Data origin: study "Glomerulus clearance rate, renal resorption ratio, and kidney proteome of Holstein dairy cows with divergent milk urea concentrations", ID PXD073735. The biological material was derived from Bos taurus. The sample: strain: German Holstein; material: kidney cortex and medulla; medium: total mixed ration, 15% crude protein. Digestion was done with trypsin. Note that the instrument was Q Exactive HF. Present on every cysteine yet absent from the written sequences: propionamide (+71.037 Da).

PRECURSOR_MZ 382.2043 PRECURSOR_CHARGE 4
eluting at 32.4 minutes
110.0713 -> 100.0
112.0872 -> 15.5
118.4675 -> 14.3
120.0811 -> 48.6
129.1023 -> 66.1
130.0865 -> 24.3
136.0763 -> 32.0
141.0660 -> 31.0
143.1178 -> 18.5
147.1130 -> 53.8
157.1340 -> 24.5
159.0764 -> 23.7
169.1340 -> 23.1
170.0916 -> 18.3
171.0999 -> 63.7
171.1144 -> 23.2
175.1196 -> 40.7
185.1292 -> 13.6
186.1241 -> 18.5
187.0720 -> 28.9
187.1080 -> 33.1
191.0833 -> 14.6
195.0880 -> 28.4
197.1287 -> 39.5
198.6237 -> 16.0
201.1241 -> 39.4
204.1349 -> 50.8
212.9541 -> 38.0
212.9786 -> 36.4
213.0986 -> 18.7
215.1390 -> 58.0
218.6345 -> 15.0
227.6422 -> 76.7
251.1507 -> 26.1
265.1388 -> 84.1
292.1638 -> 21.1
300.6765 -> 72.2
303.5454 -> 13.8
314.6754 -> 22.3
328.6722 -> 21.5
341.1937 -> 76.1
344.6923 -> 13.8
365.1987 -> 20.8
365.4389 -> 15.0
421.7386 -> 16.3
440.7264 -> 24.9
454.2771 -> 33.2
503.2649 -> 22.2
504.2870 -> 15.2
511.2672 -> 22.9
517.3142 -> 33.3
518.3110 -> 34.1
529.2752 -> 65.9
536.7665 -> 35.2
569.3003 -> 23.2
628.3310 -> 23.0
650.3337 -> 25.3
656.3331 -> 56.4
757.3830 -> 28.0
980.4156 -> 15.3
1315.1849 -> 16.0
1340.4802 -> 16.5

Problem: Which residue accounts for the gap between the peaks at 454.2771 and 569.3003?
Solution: The residue matching the gap of 115.0232 is aspartate (D), residue mass 115.0269.

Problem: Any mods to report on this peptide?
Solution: None to report.

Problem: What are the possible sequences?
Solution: RKEDVELSDLHGK, probability 99%

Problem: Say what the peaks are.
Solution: y1 at 147.11, y2 at 204.13, y3 at 341.19, y3^2 at 171.10, y4 at 454.28, y4^2 at 227.64, y5 at 569.30, y6 at 656.33, y6^2 at 328.67, b4 at 529.28, b4^2 at 265.14, b5^2 at 314.68, b6 at 757.38, b9^2 at 536.77, y1-18 at 129.10, y1-17 at 130.09, y2-18 at 186.12, y2-17 at 187.11, y8-18^2 at 440.73, b3-18^2 at 198.62, b4-18 at 511.27, internal HG at 195.09, internal LS at 201.12, internal LH at 251.15, imm(H) at 110.07, imm(R-17) at 112.09

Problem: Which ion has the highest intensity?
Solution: The peak at m/z 110.0713 comes from imm(H), that is, the immonium ion of histidine.

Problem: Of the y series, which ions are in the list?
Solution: y1, y2, y3, y4, y5 and y6.

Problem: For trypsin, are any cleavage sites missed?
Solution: 2, after R1 and K2.